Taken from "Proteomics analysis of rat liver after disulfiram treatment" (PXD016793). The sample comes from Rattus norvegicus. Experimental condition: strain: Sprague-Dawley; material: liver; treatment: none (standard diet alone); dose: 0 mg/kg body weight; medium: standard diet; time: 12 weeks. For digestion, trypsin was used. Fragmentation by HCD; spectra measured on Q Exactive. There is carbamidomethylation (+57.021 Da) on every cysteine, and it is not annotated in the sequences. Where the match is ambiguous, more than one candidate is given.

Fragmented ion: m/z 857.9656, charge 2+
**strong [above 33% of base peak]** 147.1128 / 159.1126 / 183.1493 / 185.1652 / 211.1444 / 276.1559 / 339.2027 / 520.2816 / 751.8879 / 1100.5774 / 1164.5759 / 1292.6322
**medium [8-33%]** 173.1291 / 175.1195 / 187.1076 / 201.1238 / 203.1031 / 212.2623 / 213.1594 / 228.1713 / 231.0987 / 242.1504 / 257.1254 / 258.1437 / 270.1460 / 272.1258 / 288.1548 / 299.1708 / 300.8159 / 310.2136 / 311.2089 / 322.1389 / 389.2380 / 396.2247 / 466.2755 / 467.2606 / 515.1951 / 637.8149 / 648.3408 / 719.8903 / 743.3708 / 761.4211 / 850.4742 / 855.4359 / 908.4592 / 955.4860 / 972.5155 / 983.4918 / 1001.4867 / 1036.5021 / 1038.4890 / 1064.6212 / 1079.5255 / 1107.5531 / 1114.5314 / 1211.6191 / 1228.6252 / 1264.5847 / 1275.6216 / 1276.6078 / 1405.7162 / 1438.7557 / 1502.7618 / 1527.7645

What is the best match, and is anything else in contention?
IVPLQGAQM[Oxidation]LQMLEK (confident)

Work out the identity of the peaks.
{"339.20": "int(PLQ)", "183.15": "int(PL-CO)", "1164.58": "y10", "211.14": "int(PL)", "751.89": "y13++", "185.17": "a2", "1100.58": "y10-CH4SO", "147.11": "y1", "1292.63": "y11", "276.16": "y2", "520.28": "y4", "213.16": "b2", "719.89": "y13-CH4SO++", "1502.76": "y13", "258.14": "y2-H2O", "389.24": "y3", "761.42": "y6", "648.34": "y5", "1107.55": "y9", "908.46": "y7", "242.15": "int(LQ)", "467.26": "int(PLQGA)", "310.21": "b3", "743.37": "y13-NH3++", "396.22": "int(PLQG)", "257.13": "int(QGA)", "637.81": "y11-H2O++", "972.52": "y8-CH4SO", "1405.72": "y12", "299.17": "int(LQG)"}